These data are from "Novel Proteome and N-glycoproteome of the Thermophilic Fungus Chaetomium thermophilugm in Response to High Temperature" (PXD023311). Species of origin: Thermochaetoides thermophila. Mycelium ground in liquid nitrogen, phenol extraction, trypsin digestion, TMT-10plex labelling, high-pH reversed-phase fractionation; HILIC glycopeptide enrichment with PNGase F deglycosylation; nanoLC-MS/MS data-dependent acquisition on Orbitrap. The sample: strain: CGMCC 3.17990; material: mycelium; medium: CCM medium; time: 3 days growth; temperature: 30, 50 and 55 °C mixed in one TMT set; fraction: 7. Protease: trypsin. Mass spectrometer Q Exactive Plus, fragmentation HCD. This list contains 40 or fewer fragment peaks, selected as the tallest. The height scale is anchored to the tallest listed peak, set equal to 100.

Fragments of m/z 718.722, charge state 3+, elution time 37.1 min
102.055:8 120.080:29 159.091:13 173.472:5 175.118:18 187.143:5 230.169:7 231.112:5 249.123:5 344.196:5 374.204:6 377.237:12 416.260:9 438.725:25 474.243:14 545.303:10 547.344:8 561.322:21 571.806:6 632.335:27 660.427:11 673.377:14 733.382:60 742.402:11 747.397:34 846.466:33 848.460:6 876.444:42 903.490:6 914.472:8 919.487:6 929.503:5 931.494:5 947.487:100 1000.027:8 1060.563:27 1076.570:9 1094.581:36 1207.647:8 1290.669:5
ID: (tmt)-FPSWEALFTLTSEQLR 90%
Mods: a TMT 6/10/11-plex tag on the N-terminus
Chemical formula: C98[13C]4H153N22[15N]O28
Calculated monoisotopic mass: 2153.1360 Da
Cleavages seen: 12 of 15
Measured neutral mass: 2153.144 Da
Order taken from the database: P2-S3, F8-T9, Q14-L15
Fragment assignments:
y1: 175.118
y3: 416.260
y4: 545.303
y5: 632.335
y6: 733.382
y7: 846.466
y9: 1094.581
b1: 377.237
b3: 561.322
b4: 747.397
b5: 876.444
b6: 947.487
b7: 1060.563
y8-H2O: 929.503
y9-H2O: 1076.570
b9-H2O: 1290.669
a6: 919.487
internal FT-H2O: 231.112
internal FT: 249.123
imm E: 102.055
imm F: 120.080
imm W: 159.091
tag ion: 230.169